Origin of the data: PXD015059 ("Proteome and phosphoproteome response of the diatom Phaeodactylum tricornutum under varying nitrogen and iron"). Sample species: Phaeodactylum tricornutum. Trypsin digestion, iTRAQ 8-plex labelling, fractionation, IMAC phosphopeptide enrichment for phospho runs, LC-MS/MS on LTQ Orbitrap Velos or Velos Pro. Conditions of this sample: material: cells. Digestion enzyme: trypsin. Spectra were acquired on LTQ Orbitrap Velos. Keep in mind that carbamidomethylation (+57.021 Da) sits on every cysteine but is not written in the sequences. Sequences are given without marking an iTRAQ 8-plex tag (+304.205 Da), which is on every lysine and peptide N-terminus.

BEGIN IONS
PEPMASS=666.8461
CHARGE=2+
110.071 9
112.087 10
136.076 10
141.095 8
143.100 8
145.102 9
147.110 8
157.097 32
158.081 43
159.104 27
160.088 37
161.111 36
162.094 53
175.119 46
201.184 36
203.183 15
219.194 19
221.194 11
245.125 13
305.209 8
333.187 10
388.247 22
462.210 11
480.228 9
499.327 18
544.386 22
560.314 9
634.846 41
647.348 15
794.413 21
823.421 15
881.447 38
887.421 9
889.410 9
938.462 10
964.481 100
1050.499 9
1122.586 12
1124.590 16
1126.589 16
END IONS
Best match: M(+15.99)SFSNIASR
Confidence in the match: 99%
Modifications: oxidation on M1
Molecular formula: C49[13C]7H93N16[15N]O18S
Monoisotopic mass: 1331.6810 Da
Mass error: -2.5 ppm
Matched intensity: 27%
Bonds covered: 7 of 8
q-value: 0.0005
Species: Phaeodactylum tricornutum
Observed mass: 1331.678 Da
Explained peaks:
- 175.12: y1
- 634.85: p-CH4SO 2+
- 881.45: y8
- 794.41: y7
- 647.35: y6
- 823.42: b5-CH4SO
- 245.13: y2-NH3
- 333.19: y3
- 112.09: imm. R-NH3
- 560.31: y5
- 887.42: b5